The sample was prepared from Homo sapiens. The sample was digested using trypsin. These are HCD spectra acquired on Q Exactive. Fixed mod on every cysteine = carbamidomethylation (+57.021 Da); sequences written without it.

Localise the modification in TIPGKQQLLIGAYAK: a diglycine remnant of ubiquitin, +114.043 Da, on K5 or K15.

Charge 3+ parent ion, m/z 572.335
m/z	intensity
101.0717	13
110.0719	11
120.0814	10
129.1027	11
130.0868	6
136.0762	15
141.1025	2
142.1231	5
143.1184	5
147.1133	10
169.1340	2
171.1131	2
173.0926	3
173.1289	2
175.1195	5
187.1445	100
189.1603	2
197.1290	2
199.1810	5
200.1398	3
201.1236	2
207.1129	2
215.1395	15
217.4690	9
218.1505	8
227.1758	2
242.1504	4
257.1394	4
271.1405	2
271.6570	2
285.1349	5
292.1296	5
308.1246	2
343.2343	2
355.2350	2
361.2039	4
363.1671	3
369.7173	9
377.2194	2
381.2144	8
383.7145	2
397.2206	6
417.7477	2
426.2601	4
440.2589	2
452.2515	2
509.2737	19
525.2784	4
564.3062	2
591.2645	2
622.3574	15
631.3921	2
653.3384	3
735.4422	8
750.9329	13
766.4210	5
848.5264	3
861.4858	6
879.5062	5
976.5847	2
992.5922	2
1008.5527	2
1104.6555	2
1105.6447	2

The modification is placed on K5, which gives TIPGK(gg)QQLLIGAYAK. y(1) at 147.1133, y(5) at 509.2737 and y(6) at 622.3574 will fit K5 but will not fit K15.

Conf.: secure
Marked peaks: 187.1445 [a(2)], 509.2737 [y(5)], 136.0762 [imm Y], 215.1395 [b(2)], 622.3574 [y(6)], 750.9329 [y(13)++], 101.0717 [imm Q], 129.1027 [y(1)-H2O], 147.1133 [y(1)], 218.1505 [y(2)], 381.2144 [y(3)], 735.4422 [y(7)], 397.2206 [PGK(gg) internal], 130.0868 [y(1)-NH3], 766.4210 [PGK(gg)QQL internal], 143.1184 [IG-CO internal], 199.1810 [LL-CO internal], 292.1296 [GAY internal], 361.2039 [b(6)-H2O++], 525.2784 [PGK(gg)Q internal], 242.1504 [QL internal], 363.1671 [GAYA internal], 653.3384 [PGK(gg)QQ internal], 848.5264 [y(8)], 200.1398 [y(2)-H2O], 227.1758 [LL internal], 976.5847 [y(9)], 197.1290 [b(2)-H2O], 452.2515 [y(4)], 201.1236 [y(2)-NH3], 171.1131 [IG internal], 355.2350 [QLL internal]